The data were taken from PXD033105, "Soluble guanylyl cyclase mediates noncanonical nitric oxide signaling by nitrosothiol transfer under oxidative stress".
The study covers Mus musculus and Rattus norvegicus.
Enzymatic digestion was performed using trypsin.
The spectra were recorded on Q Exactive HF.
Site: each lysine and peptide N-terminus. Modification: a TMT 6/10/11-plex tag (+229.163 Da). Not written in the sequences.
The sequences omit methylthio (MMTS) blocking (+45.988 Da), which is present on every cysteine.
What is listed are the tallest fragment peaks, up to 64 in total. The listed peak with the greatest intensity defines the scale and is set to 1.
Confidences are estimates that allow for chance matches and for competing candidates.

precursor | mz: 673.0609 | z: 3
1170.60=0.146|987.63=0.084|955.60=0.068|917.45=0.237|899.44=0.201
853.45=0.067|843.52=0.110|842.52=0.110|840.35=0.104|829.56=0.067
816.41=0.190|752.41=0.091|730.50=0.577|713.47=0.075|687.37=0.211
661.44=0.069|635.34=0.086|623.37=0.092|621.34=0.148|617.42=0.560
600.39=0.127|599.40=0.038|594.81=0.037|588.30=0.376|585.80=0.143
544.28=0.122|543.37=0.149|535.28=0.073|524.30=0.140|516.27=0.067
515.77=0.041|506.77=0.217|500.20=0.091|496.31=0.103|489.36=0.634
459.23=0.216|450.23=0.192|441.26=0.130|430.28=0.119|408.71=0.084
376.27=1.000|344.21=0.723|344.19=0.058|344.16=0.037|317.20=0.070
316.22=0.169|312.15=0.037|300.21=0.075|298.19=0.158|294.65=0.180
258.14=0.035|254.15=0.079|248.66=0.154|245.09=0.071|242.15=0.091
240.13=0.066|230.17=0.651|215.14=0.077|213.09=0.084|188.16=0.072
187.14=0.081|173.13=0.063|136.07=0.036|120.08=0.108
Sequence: NPM[Oxidation]VETLGTVLQLK
P(correct): 99%
Chemical formula: C84[13C]8H159N19[15N]2O26S; Error: -4.3 ppm; Bond coverage: 12 of 13; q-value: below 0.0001; Neutral mass: 2016.161 Da; Residues the ladder does not order: G8-T9
Fragment ions:
187.14	internal TL-CO
215.14	internal TL
230.17	intact tag
240.13	internal GTV-H2O
242.15	internal LQ
245.09	internal PM[Oxidation]
258.14	internal GTV
316.22	a1
344.16	internal PM[Oxidation]V
344.21	b1
376.27	y1
441.26	b2
489.36	y2
524.30	b3-CH4SO
588.30	b3
599.40	y3-H2O
600.39	y3-NH3
617.42	y3
623.37	b4-CH4SO
687.37	b4
713.47	y4-NH3
730.50	y4
752.41	b5-CH4SO
816.41	b5
829.56	y5
853.45	b6-CH4SO
899.44	b6-H2O
917.45	b6
987.63	y7
1170.60	b9-H2O